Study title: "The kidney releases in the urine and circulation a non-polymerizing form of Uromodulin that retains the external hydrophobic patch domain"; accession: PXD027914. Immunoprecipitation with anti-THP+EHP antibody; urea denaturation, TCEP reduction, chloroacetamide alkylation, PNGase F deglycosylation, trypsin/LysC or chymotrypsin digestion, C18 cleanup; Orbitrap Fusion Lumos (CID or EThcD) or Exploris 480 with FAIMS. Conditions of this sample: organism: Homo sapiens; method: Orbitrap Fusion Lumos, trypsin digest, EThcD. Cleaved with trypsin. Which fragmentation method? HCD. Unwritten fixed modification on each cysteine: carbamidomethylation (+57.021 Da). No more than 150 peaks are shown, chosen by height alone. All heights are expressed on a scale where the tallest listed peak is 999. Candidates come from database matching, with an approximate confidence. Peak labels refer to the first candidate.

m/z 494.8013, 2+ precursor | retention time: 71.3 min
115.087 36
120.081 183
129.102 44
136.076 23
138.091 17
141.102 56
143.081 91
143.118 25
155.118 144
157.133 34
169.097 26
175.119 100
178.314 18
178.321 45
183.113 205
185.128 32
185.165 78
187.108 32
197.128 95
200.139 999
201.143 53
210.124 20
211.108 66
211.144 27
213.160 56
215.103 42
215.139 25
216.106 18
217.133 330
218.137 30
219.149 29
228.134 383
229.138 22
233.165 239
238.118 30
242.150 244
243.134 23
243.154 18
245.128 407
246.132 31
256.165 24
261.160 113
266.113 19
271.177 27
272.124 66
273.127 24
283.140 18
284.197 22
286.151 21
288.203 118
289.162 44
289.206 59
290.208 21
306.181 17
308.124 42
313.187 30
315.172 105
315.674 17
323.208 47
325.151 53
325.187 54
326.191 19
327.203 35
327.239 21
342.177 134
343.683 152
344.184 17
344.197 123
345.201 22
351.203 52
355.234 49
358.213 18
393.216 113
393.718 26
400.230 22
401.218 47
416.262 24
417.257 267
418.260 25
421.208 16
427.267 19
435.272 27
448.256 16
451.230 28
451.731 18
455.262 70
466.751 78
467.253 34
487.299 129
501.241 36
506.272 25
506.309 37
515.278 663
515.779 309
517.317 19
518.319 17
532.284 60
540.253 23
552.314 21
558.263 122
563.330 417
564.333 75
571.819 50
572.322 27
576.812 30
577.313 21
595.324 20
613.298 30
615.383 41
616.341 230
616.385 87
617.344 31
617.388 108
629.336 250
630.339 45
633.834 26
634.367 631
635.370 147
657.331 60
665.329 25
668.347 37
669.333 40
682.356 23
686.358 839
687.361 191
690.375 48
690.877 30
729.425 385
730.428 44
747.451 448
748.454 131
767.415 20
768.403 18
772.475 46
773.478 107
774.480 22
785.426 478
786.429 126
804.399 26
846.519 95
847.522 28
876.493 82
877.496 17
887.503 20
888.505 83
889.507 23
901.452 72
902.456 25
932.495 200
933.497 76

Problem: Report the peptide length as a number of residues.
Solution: Residue count: 10.

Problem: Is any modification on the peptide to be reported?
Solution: No reportable modification.

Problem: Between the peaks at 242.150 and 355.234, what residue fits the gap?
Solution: The gap equals 113.084 and corresponds to leucine or isoleucine (L/I), which has a residue mass of 113.084.

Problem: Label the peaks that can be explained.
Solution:
mz,ion
175.119,y1+
288.203,y2+
435.272,y3+
506.309,y4+
563.330,y5+
634.367,y6+
747.451,y7+
846.519,y8+
143.081,b2+
242.150,b3+
355.234,b4+
271.177,y2-NH3+
115.087,a2+
327.239,a4+
284.197,int. AVL
313.187,int. LAGA
120.081,imm(F)
243.154,b3+ 13C
564.333,y5+ 13C
635.370,y6+ 13C
748.454,y7+ 13C
847.522,y8+ 13C

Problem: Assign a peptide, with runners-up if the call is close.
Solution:
- AAVLAGAFIR (very high)
Looks chimeric with: NLNIPFVGPDNRK, 3+, precursor 495.27. Ions: b2+ 228.134, b3+ 342.177, y3+ 417.257, b4+ 455.262, y4+ 532.284, b5+ 552.314, y5+ 629.336, y6+ 686.358, y7+ 785.426, y8+ 932.495